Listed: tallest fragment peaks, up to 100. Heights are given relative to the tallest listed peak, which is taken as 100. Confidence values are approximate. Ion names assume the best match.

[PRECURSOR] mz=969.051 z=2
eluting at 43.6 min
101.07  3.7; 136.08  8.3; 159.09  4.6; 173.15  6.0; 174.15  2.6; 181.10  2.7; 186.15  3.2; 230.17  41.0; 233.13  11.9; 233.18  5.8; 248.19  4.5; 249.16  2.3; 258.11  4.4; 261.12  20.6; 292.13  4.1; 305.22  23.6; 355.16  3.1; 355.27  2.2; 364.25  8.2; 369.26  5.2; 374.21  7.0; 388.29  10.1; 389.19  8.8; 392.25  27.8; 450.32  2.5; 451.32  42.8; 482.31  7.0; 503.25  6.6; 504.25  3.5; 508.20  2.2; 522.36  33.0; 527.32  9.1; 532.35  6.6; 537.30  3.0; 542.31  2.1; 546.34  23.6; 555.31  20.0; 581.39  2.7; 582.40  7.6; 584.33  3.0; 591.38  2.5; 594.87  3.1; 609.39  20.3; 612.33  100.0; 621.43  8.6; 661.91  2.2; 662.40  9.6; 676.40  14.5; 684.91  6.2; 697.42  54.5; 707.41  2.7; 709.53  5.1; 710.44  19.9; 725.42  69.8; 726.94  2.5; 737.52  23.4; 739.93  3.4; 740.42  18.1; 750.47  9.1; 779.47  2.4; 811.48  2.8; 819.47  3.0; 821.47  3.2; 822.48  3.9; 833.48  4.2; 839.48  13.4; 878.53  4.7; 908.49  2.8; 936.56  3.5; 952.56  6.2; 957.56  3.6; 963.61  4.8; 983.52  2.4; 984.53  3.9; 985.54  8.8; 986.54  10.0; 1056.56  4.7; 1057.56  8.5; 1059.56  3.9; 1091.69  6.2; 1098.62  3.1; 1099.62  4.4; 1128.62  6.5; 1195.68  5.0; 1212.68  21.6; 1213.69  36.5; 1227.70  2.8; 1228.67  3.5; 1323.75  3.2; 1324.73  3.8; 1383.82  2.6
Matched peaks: y1 = 451.32; y2 = 522.36; y3 = 609.39; y4 = 710.44; y5 = 839.48; y6 = 952.56; y8 = 1212.68; b1 = 392.25; b2 = 555.31; b3 = 612.33; b4 = 725.42; b5 = 822.48; b6 = 985.54; b7 = 1098.62; y3-H2O = 591.38; y5-H2O = 821.47; b2-H2O = 537.30; b4-H2O = 707.41; a1 = 364.25; a2 = 527.32; a4 = 697.42; int(PY-CO) = 233.13; int(PY) = 261.12; int(IPY) = 374.21; int(PYIE) = 503.25; immonium Y = 136.08; tag ion = 305.22; b6 13C = 986.54
ID: (+304.21)-SYGIPYIETSAK(+304.21) (firm)
Formula: C77[13C]14H143N15[15N]4O26; Monoisotopic mass: 1936.0803 Da; Bond coverage: 11 of 11; Protein's organism: Mus musculus; Order taken from the database: none
Probably mixed in: (+304.21)-K(+304.21)PEQPYQWLSYQEVAK(+304.21), charge 3, m/z 969.55; its peaks: y3 = 621.43; y4 = 750.47; y5 = 878.53; b3 = 963.61; y7 = 1128.62

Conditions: Derived from Mus musculus. Enzymatic digestion was performed using trypsin. Acquired on Orbitrap Fusion Lumos.